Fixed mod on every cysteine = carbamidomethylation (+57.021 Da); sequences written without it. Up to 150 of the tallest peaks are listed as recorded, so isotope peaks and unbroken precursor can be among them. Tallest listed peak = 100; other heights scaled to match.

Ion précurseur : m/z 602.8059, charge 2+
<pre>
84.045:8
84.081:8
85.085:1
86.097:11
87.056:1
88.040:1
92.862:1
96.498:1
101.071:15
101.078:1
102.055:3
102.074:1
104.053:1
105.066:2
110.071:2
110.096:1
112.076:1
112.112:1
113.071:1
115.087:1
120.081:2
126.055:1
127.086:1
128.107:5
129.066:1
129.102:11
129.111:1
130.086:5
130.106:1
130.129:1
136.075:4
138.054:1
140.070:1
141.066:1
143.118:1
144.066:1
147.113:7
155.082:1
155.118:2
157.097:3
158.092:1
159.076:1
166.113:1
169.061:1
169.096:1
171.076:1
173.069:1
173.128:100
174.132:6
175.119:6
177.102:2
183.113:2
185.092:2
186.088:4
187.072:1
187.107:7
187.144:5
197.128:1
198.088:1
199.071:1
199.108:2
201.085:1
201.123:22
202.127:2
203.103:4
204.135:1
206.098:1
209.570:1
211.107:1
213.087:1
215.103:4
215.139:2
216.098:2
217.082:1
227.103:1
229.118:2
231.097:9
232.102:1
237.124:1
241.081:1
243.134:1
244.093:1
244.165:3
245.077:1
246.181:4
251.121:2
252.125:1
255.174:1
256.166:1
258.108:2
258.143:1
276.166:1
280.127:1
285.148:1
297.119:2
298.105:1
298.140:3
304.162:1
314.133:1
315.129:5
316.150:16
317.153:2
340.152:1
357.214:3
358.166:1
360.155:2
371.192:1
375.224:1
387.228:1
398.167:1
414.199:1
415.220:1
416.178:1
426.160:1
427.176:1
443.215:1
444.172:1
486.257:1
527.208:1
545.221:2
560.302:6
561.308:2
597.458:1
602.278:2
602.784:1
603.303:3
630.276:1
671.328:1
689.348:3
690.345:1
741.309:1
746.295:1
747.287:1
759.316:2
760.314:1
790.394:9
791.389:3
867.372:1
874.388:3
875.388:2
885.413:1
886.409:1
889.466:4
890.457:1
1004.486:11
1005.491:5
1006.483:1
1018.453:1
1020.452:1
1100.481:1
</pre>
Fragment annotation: y1 +K (147.113); y2 +V (246.181); y3 +E (375.224); y5 +GQ (560.302); y6 +E (689.348); y7 +T (790.394); y8 +V (889.466); y9 +D (1004.486); b2 +TV (201.123); b3 +D (316.150); b4 +V (415.220); y1-18 (129.102); y1-17 (130.086); y3-18 (357.214); y4-17 (486.257); b2-18 (183.113); b3-18 (298.140); a2 (173.128); internal GQ-28 (158.092); internal EG-28 (159.076); internal EG-18 (169.061); internal GQ (186.088); internal EG (187.072); internal VD-28 (187.107); internal TE-28 (203.103); internal EV-18 (211.107); internal TE-18 (213.087); internal VD (215.103); internal EV (229.118); internal TE (231.097); internal QE (258.108); internal EGQ-18 (297.119); internal EGQ (315.129); internal GQEV (414.199); internal TEGQ (416.178); internal EGQE (444.172); Imm-E-18 (84.045); Imm-K-17 (84.081); Imm-D (88.040); Imm-Q (101.071); Imm-E (102.055); Imm-K-17 isotope (85.085); Imm-Q isotope (102.074); y1-18 isotope (130.106); a2 isotope (174.132); b2 isotope (202.127); internal TE isotope (232.102); b3 isotope (317.153); y5 isotope (561.308); y6 isotope (690.345); y9 isotope (1005.491)
Candidate peptides:
1. TVDVTEGQEVK | 99%
Theoretical neutral mass: 1203.5983 Da | Precursor error: -0.9 ppm | Share of listed intensity explained: 72% | Cleavages seen: 8 of 10 | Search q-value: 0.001 | Neutral mass: 1203.597 Da

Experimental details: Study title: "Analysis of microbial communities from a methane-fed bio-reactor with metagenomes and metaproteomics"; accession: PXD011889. The sample: organism: bioreactor microbial community (Methylocystis, Pseudoxanthomonas, Meiothermus); treatment: methane with selenate as electron acceptor. The peptides result from digestion with trypsin. The peptide ions were fragmented by HCD; the mass spectrometer was Q Exactive Plus.